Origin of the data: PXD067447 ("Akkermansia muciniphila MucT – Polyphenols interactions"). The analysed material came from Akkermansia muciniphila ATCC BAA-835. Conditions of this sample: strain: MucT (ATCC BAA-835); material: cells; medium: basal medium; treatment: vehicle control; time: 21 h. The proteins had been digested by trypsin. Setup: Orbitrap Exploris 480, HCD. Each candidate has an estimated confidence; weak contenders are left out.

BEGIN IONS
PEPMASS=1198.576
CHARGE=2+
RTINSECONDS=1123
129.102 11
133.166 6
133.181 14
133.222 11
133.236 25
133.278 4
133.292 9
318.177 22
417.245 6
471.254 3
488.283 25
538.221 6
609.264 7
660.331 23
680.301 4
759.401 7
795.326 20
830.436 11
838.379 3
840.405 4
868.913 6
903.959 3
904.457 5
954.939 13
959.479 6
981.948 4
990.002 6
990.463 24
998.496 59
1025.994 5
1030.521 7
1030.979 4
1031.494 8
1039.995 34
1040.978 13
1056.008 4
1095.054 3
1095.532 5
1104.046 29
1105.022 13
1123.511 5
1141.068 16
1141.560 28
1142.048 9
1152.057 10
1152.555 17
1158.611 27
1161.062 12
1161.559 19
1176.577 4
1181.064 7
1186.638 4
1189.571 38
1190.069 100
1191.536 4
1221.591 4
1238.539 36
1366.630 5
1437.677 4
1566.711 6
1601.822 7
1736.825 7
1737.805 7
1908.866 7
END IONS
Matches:
1. DAVDHAADRTADKAEAVGDAVKNG - very strong, 99%
Modifications: none | Intensity explained: 78% | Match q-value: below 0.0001 | Taxon: Akkermansia muciniphila | Measured neutral mass: 2395.137 Da
Peaks accounted for:
1190.07 parent-NH3++
998.50 y(20)++
1189.57 parent-H2O++
1238.54 b(12)
1040.00 b(21)++
1104.05 b(22)++
1141.56 y(23)++ isotope
1158.61 y(12)
488.28 y(5)
990.46 b(20)++
660.33 y(7)
318.18 y(3)
795.33 b(8)
1161.56 b(23)++ isotope
1152.56 b(23)-NH3++
1141.07 y(23)++
954.94 b(19)++
1161.06 b(23)++
830.44 y(9)
1152.06 b(23)-H2O++
1736.83 b(17)
1601.82 y(16)
759.40 y(8)
609.26 b(6)
1030.52 y(11)
1908.87 b(19)
868.91 b(17)++
1566.71 b(15)
959.48 y(10)
417.25 y(4)
538.22 b(5)
1366.63 b(13)
1123.51 b(11)
1095.53 b(22)-NH3++
1030.98 b(21)-H2O++
1437.68 b(14)
680.30 b(7)
981.95 b(20)-NH3++
1056.01 y(21)++
471.25 y(5)-NH3